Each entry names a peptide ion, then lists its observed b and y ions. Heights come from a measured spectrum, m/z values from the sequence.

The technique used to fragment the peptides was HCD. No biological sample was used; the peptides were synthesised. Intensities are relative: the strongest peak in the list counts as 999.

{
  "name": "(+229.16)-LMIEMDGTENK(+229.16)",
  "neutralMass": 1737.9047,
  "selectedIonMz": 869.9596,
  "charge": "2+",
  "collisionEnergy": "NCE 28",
  "m_z": [777.430, 474.295, 343.254, 962.489, 716.421, 587.379, 376.276, 1023.498, 1152.540, 1396.665, 490.319, 892.457, 847.462, 1265.625, 619.361, 1249.601, 1120.558, 720.409, 1019.510, 1363.644],
  "height": [999, 878, 818, 818, 605, 484, 394, 394, 394, 394, 333, 303, 272, 272, 151, 151, 121, 91, 91, 91],
  "ion": ["y5", "b2", "b1", "b6", "b4", "b3", "y1", "y7", "y8", "y10", "y2", "y6", "b5", "y9", "y3", "b9", "b8", "y4", "b7", "b10"]
}

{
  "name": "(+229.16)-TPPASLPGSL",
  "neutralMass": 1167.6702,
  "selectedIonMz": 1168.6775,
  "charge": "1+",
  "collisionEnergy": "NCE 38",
  "m_z": [331.218, 683.393, 373.208, 838.467, 596.361, 796.477, 486.292, 219.134, 428.271, 741.414, 276.155, 525.323, 132.102, 950.551],
  "height": [999, 699, 480, 390, 250, 150, 90, 50, 50, 40, 30, 20, 10, 10],
  "ion": ["b1", "b5", "y4", "y9", "b4", "b6", "y5", "y2", "b2", "y8", "y3", "b3", "y1", "b8"]
}

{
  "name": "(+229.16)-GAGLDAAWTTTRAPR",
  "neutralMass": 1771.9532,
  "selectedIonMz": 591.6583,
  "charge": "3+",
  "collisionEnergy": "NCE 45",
  "m_z": [643.361, 785.435, 175.119, 714.398, 415.250, 528.334, 343.209, 272.172, 971.515, 565.807, 287.192, 358.229, 172.108, 494.770, 802.453, 300.682, 401.730, 499.310, 530.288, 701.405, 708.373, 988.532, 799.928, 1059.569],
  "height": [999, 420, 410, 340, 280, 180, 140, 130, 120, 90, 80, 80, 30, 30, 30, 20, 20, 20, 20, 20, 20, 20, 10, 10],
  "ion": ["b5", "b7", "y1", "b6", "b3", "b4", "y3", "y2", "b8", "y10++", "b1", "b2", "y3++", "y8++", "y7", "y5++", "y7++", "y4", "y9++", "y6", "y13++", "y8", "b14++", "y9"]
}